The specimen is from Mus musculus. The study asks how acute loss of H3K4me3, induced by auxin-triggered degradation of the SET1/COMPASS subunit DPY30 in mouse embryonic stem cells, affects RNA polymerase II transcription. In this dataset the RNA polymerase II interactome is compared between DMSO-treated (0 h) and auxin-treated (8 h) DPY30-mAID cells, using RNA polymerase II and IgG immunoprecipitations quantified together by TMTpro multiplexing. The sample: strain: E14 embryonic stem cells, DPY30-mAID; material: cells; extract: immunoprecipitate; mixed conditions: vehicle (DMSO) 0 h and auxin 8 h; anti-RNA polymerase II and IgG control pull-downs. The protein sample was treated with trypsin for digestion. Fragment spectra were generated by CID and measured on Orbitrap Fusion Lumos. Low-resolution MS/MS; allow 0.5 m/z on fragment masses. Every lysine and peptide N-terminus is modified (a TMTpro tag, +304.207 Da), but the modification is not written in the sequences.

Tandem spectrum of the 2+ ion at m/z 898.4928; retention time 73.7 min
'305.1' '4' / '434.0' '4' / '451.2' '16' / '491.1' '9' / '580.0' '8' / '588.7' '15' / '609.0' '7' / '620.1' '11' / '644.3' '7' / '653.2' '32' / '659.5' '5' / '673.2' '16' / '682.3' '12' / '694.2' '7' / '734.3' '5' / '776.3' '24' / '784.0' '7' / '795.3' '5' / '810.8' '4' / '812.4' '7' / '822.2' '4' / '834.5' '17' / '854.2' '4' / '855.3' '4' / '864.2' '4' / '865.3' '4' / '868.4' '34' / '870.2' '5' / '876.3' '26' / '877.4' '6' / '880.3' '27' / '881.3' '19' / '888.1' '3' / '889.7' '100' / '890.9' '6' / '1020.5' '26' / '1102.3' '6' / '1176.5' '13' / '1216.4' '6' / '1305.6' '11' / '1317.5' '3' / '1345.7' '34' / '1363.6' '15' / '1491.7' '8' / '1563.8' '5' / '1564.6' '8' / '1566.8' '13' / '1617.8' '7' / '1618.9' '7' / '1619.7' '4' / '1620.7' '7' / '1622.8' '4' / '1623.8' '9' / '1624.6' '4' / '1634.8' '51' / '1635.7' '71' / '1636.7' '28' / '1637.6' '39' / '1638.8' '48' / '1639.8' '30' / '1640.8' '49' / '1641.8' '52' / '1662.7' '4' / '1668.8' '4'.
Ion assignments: [(451.2, "y1 +K"), (694.2, "y3 +NE"), (1020.5, "y6 +PTQ"), (1176.5, "y7 +R"), (588.7, "y7^2"), (1305.6, "y8 +E"), (653.2, "y8^2"), (491.1, "b2 +GE"), (620.1, "b3 +E"), (776.3, "b4 +R"), (1216.4, "b8"), (1345.7, "b9 +E"), (673.2, "b9^2"), (644.3, "y8-H2O^2"), (1317.5, "a9"), (889.7, "precursor-H2O^2")]
Possible peptides:
1. GEERPTQNEK	99%
Elemental formula: C63[13C]14H128N18[15N]4O26
Precursor mass error: -0.6 ppm
Source protein: Heterogeneous nuclear ribonucleoprotein M (Hnrnpm, Q9D0E1)
Order not fixed by the main ion series: G1-E2, P5-Q7